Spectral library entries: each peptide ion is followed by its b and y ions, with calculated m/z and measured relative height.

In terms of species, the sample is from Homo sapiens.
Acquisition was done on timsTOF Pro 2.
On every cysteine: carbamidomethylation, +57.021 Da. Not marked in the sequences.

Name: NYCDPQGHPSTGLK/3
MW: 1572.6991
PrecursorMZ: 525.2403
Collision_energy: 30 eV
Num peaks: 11
398.719 100 y8++
505.298 43 y5
511.275 97 y10++
553.171 55 b4
568.788 75 y11++
602.351 63 y6
648.804 99 y12++
796.431 72 y8
1021.543 37 y10
1136.569 44 y11
1296.600 31 y12

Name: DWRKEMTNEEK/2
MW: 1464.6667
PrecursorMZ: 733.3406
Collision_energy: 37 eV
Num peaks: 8
620.289 75 y5
715.352 99 b5
751.329 100 y6
846.393 54 b6
1008.467 82 y8
1061.483 36 b8
1190.526 82 b9
1319.568 22 b10

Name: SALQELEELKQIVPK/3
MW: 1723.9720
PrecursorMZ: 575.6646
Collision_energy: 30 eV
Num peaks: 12
244.166 89 y2
343.234 84 y3
400.219 46 b4
529.262 84 b5
584.377 50 y5
598.866 100 y10++
642.346 39 b6
663.387 27 y11++
712.472 55 y6
727.417 84 y12++
783.959 56 y13++
1083.641 31 y9

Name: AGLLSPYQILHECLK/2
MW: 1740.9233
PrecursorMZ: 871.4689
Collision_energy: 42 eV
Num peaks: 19
242.150 79 b3
260.197 44 y2
355.234 89 b4
442.266 64 b5
539.319 79 b6
549.270 40 y4
686.329 96 y5
702.382 63 b7
799.413 70 y6
830.441 100 b8
912.497 31 y7
943.525 19 b9
1040.556 75 y8
1193.668 23 b11
1203.619 63 y9
1300.672 71 y10
1322.710 49 b12
1387.704 37 y11
1500.788 62 y12

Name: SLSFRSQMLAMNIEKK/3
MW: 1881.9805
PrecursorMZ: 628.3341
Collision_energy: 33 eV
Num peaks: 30
275.208 70 y2
381.713 58 y6++
403.711 100 b7++
404.250 15 y3
417.231 97 y7++
469.232 72 b8++
473.773 82 y8++
517.334 89 y4
525.774 60 b9++
561.292 39 b10++
591.325 32 b5
603.323 76 y10++
626.812 71 b11++
631.377 35 y5
678.357 62 b6
683.834 97 b12++
724.889 72 y12++
762.418 48 y6
798.423 57 y13++
806.416 51 b7
833.455 83 y7
841.939 83 y14++
898.482 53 y15++
937.456 60 b8
946.539 48 y8
1050.540 42 b9
1077.579 46 y9
1121.577 22 b10
1252.618 35 b11
1608.787 39 b14

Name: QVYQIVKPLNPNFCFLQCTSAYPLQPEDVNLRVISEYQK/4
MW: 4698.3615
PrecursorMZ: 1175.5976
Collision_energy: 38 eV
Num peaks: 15
391.198 55 b3
632.340 43 b5
654.309 51 y5
731.409 35 b6
924.977 74 b15++
966.015 15 y16++
981.519 31 b16++
1014.542 39 y17++
1096.073 41 y18++
1175.108 92 y20++
1176.087 100 b19++
1183.683 22 b10
1225.632 59 y21++
1426.218 75 y24++
1505.751 35 b25++

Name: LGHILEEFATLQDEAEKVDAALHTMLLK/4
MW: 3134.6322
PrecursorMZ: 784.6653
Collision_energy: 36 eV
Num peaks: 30
308.172 50 b3
421.256 69 b4
463.778 87 y8++
499.297 41 y9++
504.321 48 y4
534.340 40 b5
556.293 100 b10++
556.810 90 y10++
605.369 40 y5
663.382 44 b6
670.392 33 y12++
676.864 12 b12++
742.428 66 y6
792.425 65 b7
834.417 50 b15++
834.953 54 y15++
855.512 23 y7
892.467 51 y16++
939.493 56 b8
956.496 60 y17++
1010.531 30 b9
1013.038 58 y18++
1063.562 46 y19++
1099.080 42 y20++
1111.578 39 b10
1112.613 39 y10
1141.071 37 b21++
1172.615 36 y21++
1211.682 31 y11
1467.748 36 b13

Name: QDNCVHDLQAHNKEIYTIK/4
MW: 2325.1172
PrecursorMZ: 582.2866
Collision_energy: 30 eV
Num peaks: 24
358.136 81 b3
361.245 39 y3
383.721 54 y6++
504.790 56 y8++
518.166 31 b4
524.308 52 y4
555.735 14 b9++
573.319 77 y9++
591.254 65 b10++
608.838 56 y10++
637.392 100 y5
659.783 53 b11++
672.867 53 y11++
729.409 60 y12++
766.435 67 y6
786.923 51 y13++
855.452 97 y14++
894.529 54 y7
901.916 13 b15++
904.986 83 y15++
982.405 40 b8
1008.572 50 y8
1033.971 61 b17++
1181.500 31 b10

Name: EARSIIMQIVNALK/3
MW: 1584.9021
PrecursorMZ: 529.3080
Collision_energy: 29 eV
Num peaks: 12
331.234 30 y3
445.277 58 y4
458.768 24 y8++
544.345 43 y5
557.304 100 b5
657.429 37 y6
670.388 40 b6
785.488 44 y7
801.429 22 b7
916.528 38 y8
929.487 39 b8
1029.613 13 y9

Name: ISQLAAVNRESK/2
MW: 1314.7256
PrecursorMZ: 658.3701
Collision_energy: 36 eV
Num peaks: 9
329.182 9 b3
584.340 42 b6
633.331 62 y5
732.400 37 y6
803.437 100 y7
874.474 52 y8
987.558 40 y9
1082.595 49 b10
1115.617 74 y10